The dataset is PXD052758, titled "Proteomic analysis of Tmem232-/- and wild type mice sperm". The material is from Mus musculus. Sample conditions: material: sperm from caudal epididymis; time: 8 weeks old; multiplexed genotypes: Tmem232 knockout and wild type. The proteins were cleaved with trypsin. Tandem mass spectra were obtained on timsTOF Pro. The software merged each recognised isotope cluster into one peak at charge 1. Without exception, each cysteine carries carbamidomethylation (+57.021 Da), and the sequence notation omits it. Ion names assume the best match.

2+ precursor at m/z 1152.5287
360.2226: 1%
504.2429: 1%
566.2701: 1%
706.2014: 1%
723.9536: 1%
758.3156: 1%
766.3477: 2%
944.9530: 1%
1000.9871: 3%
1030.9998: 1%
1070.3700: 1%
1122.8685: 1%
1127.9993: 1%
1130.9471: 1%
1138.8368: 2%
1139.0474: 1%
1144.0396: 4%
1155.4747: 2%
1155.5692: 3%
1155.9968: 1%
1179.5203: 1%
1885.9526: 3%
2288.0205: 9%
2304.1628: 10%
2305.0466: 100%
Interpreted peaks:
y3 +VNK: 360.2226
y18: 1885.9526
parent-17^2: 1144.0396
Interpretation: CSGNGGGDVHQGFQSLLTEVNK - 60%; else something unlisted - 40%
Neutral mass: 2303.043 Da